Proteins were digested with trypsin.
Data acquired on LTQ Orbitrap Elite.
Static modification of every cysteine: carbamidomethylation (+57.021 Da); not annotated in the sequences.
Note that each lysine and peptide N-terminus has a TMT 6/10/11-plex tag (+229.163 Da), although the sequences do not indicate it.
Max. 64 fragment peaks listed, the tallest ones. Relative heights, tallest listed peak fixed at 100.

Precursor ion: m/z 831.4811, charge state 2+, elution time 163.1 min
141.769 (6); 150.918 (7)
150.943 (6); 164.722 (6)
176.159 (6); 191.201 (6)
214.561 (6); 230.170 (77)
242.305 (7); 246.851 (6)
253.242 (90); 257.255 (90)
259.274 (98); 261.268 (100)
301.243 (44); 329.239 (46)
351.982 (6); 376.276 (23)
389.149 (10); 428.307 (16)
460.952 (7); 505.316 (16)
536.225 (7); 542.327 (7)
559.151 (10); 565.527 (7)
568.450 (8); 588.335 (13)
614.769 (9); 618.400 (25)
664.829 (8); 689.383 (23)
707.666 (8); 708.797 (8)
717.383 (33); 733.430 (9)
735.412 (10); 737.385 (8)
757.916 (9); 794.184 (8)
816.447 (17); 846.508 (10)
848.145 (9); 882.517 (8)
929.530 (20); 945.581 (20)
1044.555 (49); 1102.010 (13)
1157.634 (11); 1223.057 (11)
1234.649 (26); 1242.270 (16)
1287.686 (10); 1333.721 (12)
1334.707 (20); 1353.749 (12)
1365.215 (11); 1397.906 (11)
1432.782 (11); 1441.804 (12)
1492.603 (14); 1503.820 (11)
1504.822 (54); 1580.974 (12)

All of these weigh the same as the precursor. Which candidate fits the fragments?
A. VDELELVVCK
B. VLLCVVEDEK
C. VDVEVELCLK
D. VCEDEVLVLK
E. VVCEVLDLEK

Choice E, VVCEVLDLEK. Matched fragment ions of the b and y series: 3 for A, 5 for B, 3 for C, 3 for D and 16 for E.

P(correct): 99%
Peak identities:
whole tag: 230.170
a1: 301.243
b1: 329.239
y1: 376.276
VCE internal: 389.149
b2: 428.307
y2: 505.316
b3: 588.335
y3: 618.400
a4: 689.383
b4: 717.383
y4: 733.430
b5: 816.447
y5: 846.508
b6: 929.530
y6: 945.581
b7: 1044.555
b8: 1157.634
y8: 1234.649
y9: 1333.721